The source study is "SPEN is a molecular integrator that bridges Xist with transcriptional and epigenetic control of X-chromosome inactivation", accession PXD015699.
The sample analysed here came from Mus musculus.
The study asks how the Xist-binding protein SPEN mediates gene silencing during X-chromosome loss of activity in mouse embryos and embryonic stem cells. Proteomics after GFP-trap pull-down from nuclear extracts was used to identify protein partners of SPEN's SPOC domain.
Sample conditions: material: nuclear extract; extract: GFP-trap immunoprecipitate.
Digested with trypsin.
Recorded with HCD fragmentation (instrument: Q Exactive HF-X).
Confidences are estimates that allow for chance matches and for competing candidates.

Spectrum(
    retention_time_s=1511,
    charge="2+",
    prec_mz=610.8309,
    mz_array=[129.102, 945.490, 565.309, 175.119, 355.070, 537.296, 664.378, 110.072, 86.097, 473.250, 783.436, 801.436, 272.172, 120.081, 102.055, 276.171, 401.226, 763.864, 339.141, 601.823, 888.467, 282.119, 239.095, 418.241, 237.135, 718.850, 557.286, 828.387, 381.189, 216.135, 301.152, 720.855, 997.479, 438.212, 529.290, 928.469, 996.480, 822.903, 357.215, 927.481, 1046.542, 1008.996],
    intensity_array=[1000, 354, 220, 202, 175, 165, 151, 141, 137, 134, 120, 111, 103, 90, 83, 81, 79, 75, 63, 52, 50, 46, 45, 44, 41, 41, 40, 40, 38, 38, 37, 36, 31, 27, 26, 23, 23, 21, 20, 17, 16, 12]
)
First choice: FKGSHVFTAAR (prob. 0.99)
Calculated monoisotopic mass: 1219.6462 Da | Matched intensity: 50% | Source protein: Lupus La protein homolog (Ssb, P32067) | Residues: 339-349 | Taxon: Mus musculus
Assigned peaks:
m/z 175.119: y1
m/z 418.241: y4
m/z 565.309: y5
m/z 664.378: y6
m/z 801.436: y7
m/z 401.226: y7^2
m/z 888.467: y8
m/z 945.490: y9
m/z 473.250: y9^2
m/z 537.296: y10^2
m/z 276.171: b2
m/z 557.286: b5
m/z 1046.542: b10
m/z 927.481: y9-H2O
m/z 928.469: y9-NH3
m/z 529.290: a5
m/z 601.823: prec-H2O^2
m/z 237.135: internal HV
m/z 282.119: internal GSH
m/z 381.189: internal GSHV
m/z 110.072: imm(H)
m/z 120.081: imm(F)